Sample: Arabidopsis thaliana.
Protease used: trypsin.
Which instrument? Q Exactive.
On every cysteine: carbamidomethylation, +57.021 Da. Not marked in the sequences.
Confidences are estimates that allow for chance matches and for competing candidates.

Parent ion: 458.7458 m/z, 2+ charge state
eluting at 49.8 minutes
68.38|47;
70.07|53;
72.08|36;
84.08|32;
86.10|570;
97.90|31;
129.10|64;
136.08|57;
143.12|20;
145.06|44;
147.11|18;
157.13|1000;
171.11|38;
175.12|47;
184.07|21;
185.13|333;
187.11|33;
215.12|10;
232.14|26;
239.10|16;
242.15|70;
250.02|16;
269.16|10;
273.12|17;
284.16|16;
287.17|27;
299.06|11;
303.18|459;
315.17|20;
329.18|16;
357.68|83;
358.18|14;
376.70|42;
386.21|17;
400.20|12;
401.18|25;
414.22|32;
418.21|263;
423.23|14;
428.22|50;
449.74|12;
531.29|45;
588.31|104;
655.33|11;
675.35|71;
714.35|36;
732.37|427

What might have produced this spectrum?
ALGSGLN(deam)AGR
Confidence: 0.99

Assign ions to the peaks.
86.10 → imm(L/I)
143.12 → internal-LG-CO
145.06 → internal-GS
157.13 → a2
171.11 → internal-LG
175.12 → y1
185.13 → b2
215.12 → y2-NH3
232.14 → y2
242.15 → b3
303.18 → y3
315.17 → internal-LGSG
357.68 → y8-H2O^2+
386.21 → b5
400.20 → y4-H2O
401.18 → y4-NH3
414.22 → y9-H2O^2+
418.21 → y4
423.23 → y9^2+
449.74 → precursor-H2O^2+
531.29 → y5
588.31 → y6
675.35 → y7
714.35 → y8-H2O
732.37 → y8